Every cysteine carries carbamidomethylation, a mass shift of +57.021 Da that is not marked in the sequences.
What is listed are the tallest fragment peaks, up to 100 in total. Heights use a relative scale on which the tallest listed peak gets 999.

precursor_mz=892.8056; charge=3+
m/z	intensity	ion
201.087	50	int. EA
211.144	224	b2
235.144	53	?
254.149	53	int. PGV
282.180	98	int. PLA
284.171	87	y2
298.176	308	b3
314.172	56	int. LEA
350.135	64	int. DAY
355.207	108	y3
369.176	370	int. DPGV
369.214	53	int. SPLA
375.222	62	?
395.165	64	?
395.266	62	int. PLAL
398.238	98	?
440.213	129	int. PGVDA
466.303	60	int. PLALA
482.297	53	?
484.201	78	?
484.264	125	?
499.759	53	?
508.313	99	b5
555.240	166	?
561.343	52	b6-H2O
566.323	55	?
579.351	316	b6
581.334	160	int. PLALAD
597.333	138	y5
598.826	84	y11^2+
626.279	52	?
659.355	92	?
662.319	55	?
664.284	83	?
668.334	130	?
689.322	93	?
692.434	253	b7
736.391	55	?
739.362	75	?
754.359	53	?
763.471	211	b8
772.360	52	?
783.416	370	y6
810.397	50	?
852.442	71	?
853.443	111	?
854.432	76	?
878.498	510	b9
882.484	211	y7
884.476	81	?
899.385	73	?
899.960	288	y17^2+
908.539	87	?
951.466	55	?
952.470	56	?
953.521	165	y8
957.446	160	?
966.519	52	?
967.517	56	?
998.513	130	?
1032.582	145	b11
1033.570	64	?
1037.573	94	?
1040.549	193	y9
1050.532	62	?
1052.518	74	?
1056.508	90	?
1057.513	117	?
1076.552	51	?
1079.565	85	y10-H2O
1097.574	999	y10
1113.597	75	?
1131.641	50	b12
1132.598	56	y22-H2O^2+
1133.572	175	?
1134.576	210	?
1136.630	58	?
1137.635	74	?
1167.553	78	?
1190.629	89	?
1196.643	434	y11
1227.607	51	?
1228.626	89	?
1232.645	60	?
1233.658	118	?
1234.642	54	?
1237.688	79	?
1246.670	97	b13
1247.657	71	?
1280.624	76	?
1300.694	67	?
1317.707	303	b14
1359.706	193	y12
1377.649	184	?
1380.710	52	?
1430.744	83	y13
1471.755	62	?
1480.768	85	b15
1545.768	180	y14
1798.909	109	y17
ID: PLSPLALADPGVDAYVGSAVWLEAHK (secure)
Modifications: none
Chemical formula: C124H190N30O36
Theoretical neutral mass: 2675.3959 Da
Precursor error: -0.3 ppm
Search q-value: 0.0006
Observed mass: 2675.395 Da
Residues whose order the peaks leave open: P1-L2, P4-L5, P10-G11, L22-E23, H25-K26

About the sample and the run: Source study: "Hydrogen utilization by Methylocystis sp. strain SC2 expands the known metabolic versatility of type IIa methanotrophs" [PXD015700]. Organism(s): Methylocystis hydrogenophila. Conditions of this sample: strain: SC2; material: cells. The enzyme used for digestion was trypsin. Acquired on Q Exactive.